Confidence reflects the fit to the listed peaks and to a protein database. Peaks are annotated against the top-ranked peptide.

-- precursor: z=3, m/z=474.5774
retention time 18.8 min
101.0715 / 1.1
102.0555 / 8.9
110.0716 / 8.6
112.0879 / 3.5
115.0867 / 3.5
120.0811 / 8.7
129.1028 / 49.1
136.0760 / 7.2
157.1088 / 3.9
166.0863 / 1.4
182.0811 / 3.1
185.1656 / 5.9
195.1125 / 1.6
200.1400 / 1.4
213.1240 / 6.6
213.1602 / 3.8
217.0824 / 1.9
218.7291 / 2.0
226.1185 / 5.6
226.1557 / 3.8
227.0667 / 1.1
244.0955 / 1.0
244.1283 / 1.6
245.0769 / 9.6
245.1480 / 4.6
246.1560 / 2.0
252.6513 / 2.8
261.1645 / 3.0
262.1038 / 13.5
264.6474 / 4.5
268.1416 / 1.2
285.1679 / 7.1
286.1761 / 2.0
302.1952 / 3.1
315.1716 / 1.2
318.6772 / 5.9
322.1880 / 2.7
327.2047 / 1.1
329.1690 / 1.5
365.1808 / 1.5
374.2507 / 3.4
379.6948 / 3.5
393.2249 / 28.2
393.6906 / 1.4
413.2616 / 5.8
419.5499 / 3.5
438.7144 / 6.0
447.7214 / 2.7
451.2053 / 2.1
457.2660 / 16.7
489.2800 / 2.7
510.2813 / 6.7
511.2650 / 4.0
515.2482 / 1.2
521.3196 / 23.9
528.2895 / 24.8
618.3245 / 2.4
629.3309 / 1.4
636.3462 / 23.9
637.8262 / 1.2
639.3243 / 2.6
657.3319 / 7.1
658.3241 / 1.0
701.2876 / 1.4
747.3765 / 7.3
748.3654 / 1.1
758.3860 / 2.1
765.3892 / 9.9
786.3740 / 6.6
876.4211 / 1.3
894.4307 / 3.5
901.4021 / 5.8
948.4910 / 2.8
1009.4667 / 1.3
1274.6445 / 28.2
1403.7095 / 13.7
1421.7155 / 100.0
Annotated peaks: 166.0863 (y1 +F) | 322.1880 (y2 +R) | 393.2249 (y3 +A) | 521.3196 (y4 +K) | 261.1645 (y4++) | 636.3462 (y5 +D) | 318.6772 (y5++) | 765.3892 (y6 +E) | 894.4307 (y7 +E) | 447.7214 (y7++) | 1009.4667 (y8 +D) | 285.1679 (b2 +RQ) | 413.2616 (b3 +K) | 528.2895 (b4 +D) | 264.6474 (b4++) | 657.3319 (b5 +E) | 329.1690 (b5++) | 786.3740 (b6 +E) | 393.6906 (b6++) | 901.4021 (b7 +D) | 451.2053 (b7++) | 515.2482 (b8++ +K) | 252.6513 (y4-NH3++) | 747.3765 (y6-H2O) | 748.3654 (y6-NH3) | 876.4211 (y7-H2O) | 438.7144 (y7-H2O++) | 268.1416 (b2-NH3) | 510.2813 (b4-H2O) | 511.2650 (b4-NH3) | 639.3243 (b5-H2O) | 1421.7155 (precursor) | 101.0715 (Q immonium) | 102.0555 (E immonium) | 112.0879 (R-NH3 immonium) | 120.0811 (F immonium)
Top hit: RQKDEEDKARF 99%
PTMs: none
Elemental formula: C59H96N20O21
Error: +3.1 ppm
Share of listed intensity explained: 58%
Bonds covered: 9 of 10
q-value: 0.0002
From protein: AH receptor-interacting protein (AIP, O00170)
Taxon: Homo sapiens
Observed mass: 1420.710 Da
Order not fixed by the main ion series: R1-Q2

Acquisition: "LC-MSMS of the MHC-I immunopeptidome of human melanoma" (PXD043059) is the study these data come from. Sample source (organism): Homo sapiens. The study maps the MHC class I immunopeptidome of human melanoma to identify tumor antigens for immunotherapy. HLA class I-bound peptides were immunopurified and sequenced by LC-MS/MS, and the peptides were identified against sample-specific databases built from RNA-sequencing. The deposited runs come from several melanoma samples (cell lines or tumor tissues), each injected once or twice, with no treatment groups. The sample: extract: MHC class I immunoprecipitated peptides. The workflow contained no protease digestion step. Measurements were performed with orbitrap as the instrument.